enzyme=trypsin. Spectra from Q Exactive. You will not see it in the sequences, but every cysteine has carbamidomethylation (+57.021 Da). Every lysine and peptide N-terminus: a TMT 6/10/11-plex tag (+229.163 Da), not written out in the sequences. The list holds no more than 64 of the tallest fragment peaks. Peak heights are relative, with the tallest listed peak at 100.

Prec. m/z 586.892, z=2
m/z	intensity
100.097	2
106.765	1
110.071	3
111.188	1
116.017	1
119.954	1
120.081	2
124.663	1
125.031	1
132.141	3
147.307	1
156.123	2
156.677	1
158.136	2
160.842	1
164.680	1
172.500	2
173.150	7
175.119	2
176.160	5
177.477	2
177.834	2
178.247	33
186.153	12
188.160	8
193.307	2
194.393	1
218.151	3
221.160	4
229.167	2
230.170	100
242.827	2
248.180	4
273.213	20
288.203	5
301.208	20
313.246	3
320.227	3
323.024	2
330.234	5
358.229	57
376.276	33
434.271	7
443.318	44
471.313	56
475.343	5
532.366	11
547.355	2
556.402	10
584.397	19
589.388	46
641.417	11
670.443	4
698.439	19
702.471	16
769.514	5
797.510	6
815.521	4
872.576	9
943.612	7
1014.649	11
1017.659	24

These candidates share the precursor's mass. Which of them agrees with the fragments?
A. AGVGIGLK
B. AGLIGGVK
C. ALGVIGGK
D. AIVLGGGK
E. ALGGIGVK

Pick B, AGLIGGVK.

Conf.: 0.99
Peak labels: 230.170 (cleaved tag) | 273.213 (a1) | 301.208 (b1) | 330.234 (a2) | 358.229 (b2) | 376.276 (y1) | 443.318 (a3) | 471.313 (b3) | 475.343 (y2) | 532.366 (y3) | 556.402 (a4) | 584.397 (b4) | 589.388 (y4) | 641.417 (b5) | 670.443 (a6) | 698.439 (b6) | 702.471 (y5) | 769.514 (a7) | 797.510 (b7) | 872.576 (y7)